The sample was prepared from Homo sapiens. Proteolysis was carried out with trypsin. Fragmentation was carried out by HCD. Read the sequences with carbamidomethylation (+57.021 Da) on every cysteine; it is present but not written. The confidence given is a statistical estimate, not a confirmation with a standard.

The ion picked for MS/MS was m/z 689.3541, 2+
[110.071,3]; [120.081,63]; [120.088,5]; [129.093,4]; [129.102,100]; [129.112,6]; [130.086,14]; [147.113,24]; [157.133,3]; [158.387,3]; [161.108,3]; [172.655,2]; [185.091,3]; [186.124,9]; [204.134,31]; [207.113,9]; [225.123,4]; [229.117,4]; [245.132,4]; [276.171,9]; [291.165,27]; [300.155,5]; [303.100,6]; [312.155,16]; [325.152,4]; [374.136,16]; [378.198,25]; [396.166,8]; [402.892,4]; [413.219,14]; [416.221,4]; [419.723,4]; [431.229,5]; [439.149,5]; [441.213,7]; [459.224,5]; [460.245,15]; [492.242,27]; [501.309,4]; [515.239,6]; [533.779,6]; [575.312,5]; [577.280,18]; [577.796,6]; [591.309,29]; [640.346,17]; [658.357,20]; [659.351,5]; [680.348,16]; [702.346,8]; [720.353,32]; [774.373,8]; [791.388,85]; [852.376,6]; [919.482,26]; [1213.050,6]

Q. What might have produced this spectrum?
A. [Gln->pyro-Glu]-QISFKAEVNSSGK - secure

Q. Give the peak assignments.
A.
m/z 129.102: y1-H2O
m/z 791.388: y8
m/z 120.081: immonium F
m/z 720.353: y7
m/z 204.134: y2
m/z 591.309: y6
m/z 492.242: y5
m/z 291.165: y3
m/z 919.482: y9
m/z 378.198: y4
m/z 147.113: y1
m/z 658.357: b6
m/z 640.346: b6-H2O
m/z 312.155: b3
m/z 680.348: precursor-H2O^2
m/z 460.245: y9^2
m/z 130.086: y1-NH3
m/z 276.171: int FK
m/z 186.124: y2-H2O
m/z 207.113: b2-H2O
m/z 702.346: y7-H2O
m/z 441.213: b4-H2O
m/z 533.779: y10^2
m/z 431.229: a4
m/z 300.155: int AEV
m/z 459.224: b4
m/z 225.123: b2
m/z 229.117: int EV